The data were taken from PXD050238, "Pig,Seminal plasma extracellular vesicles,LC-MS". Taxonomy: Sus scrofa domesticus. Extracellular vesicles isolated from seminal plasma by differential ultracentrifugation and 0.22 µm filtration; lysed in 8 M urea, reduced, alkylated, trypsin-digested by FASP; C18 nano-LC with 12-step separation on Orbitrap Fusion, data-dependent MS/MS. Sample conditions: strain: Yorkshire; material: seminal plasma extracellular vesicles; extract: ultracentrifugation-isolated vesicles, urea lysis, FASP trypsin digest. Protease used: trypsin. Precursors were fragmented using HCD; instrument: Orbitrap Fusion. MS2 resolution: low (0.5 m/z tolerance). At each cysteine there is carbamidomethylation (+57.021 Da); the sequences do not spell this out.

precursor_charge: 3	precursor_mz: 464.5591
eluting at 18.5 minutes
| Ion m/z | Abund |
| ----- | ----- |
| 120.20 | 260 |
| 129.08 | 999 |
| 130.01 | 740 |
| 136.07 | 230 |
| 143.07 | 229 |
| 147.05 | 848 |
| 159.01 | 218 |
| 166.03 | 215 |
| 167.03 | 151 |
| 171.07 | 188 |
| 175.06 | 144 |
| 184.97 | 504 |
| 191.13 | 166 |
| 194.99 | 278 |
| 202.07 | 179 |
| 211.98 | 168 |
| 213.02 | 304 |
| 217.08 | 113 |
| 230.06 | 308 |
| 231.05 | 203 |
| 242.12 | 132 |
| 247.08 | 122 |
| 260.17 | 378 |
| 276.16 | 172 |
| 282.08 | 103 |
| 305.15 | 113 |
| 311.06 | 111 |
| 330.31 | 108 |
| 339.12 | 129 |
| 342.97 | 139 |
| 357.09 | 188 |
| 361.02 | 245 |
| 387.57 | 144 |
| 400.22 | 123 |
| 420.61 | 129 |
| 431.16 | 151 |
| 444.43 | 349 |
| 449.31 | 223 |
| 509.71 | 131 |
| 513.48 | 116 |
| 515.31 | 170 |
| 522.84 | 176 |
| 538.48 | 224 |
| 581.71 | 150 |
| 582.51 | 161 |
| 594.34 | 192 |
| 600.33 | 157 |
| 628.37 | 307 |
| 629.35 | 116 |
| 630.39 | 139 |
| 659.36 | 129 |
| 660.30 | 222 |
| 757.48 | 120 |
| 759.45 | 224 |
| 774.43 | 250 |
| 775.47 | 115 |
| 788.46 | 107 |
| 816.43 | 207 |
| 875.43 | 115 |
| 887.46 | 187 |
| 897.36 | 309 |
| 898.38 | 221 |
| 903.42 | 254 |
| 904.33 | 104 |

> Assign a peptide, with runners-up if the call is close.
{"DNSGMIDRNELK": 0.99}

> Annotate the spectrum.
129.08: y1-H2O+
147.05: y1+
202.07: a2+
211.98: b2-H2O+
213.02: b2-NH3+
230.06: b2+
242.12: y2-H2O+
260.17: y2+
330.31: y5++
357.09: b4-NH3+
444.43: y7++
509.71: y8++
538.48: y9++
581.71: y10++
659.36: y5+
774.43: y6+
775.47: y6+ iso1
887.46: y7+